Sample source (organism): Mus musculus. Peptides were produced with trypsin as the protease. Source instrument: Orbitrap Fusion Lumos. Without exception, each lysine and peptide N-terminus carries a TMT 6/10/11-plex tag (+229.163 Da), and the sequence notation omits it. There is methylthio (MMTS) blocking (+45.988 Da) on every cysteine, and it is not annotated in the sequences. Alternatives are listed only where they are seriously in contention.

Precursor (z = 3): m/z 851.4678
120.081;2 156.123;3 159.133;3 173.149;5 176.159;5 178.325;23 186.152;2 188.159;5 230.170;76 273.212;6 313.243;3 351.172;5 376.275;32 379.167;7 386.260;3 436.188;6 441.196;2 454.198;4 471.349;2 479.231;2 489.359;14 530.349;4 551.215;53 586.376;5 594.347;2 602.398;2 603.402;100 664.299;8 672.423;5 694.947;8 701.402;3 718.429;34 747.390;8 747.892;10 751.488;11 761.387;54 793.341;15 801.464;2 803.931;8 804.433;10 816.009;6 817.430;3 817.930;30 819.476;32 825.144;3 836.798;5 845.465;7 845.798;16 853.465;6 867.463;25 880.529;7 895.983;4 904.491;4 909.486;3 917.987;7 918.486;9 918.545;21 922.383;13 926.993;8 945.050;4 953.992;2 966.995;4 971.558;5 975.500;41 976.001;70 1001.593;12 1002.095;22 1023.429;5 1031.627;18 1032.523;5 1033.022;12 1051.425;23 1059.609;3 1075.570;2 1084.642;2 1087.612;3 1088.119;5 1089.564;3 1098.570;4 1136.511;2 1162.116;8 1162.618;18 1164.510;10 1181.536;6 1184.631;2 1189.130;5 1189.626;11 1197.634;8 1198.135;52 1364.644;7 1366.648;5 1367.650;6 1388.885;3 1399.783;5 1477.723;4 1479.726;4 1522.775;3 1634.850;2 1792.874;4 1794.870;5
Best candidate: CGDLEEELKIVTN(+0.98)NLK
Assignment confidence: near certain, 99%
PTMs: deamidation on N13
Chemical formula: C102[13C]12H193N22[15N]3O35S2
Monoisotopic mass: 2551.3846 Da
Precursor error: -1.2 ppm
Matched intensity: 72%
Source protein: Tropomyosin beta chain (Tpm2, P58774)
Position in protein: 190-205
Species: Mus musculus
Residues whose order the peaks leave open: none
Fragment assignments: {"y1 +K": 376.275, "y2 +L": 489.359, "y3 +N": 603.402, "y4 +N(+0.98)": 718.429, "y5 +T": 819.476, "y6 +V": 918.545, "y7 +I": 1031.627, "y8 +K": 1388.885, "y8²⁺": 694.947, "y9²⁺ +L": 751.488, "y10²⁺ +E": 816.009, "y11²⁺ +E": 880.529, "y12²⁺ +E": 945.050, "y13²⁺ +L": 1001.593, "y15²⁺ +GD": 1087.612, "b1 +C": 379.167, "b2 +G": 436.188, "b3 +D": 551.215, "b4 +L": 664.299, "b5 +E": 793.341, "b6 +E": 922.383, "b7 +E": 1051.425, "b8 +L": 1164.510, "b9²⁺ +K": 761.387, "b10 +I": 1634.850, "b10²⁺": 817.930, "b11²⁺ +V": 867.463, "b12²⁺ +T": 917.987, "b13²⁺ +N(+0.98)": 975.500, "b14²⁺ +N": 1032.523, "y2-H2O": 471.349, "y3-NH3": 586.376, "y4-NH3": 701.402, "y5-H2O": 801.464, "b13-NH3²⁺": 966.995, "a1": 351.172, "a7": 1023.429, "a8": 1136.511, "parent-H2O³⁺": 845.465, "parent-NH3³⁺": 845.798, "tag ion": 230.170, "b12²⁺ isotope": 918.486, "b13²⁺ isotope": 976.001, "y13²⁺ isotope": 1002.095, "b14²⁺ isotope": 1033.022, "y15²⁺ isotope": 1088.119}